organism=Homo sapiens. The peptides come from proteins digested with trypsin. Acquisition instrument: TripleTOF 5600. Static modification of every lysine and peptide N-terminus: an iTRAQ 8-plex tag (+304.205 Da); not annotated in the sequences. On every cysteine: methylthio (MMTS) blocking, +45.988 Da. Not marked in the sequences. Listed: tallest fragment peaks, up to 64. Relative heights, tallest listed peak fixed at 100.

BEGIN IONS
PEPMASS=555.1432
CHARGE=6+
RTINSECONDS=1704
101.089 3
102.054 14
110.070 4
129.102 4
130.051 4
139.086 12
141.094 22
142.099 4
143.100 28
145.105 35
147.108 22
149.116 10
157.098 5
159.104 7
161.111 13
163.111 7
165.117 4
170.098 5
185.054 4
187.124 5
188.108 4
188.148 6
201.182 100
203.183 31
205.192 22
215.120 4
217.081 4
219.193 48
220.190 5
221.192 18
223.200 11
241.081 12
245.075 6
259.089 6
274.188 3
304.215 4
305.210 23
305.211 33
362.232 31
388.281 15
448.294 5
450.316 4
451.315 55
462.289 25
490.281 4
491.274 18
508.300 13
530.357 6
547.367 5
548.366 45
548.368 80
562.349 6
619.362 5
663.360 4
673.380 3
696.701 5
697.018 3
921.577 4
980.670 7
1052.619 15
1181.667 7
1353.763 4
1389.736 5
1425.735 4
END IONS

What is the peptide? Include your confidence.
GEKEEEDKDDEEKPK
Reliability: 0.99
Other contenders: none

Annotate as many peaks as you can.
{"102.05": "E immonium", "305.21": "whole tag", "362.23": "b1", "451.32": "y1", "462.29": "b3(2+)", "490.28": "y7(3+)", "491.27": "b2", "530.36": "y2-H2O", "548.37": "y2", "663.36": "internal DKD", "696.70": "b10(3+)", "980.67": "y3", "1052.62": "b4", "1181.67": "b5", "1353.76": "y6", "1389.74": "b13(2+)", "1425.74": "b7"}

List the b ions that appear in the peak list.
b1, b2, b3, b4, b5, b7, b10 and b13.

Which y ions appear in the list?
y1, y2, y3, y6 and y7.

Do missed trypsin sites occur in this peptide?
Missed after K3 and K8; count 2.

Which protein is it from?
Heat shock protein HSP 90-beta (HSP90AB1, P08238), residues 235 to 249 (not unique: other genes encoding it, 1).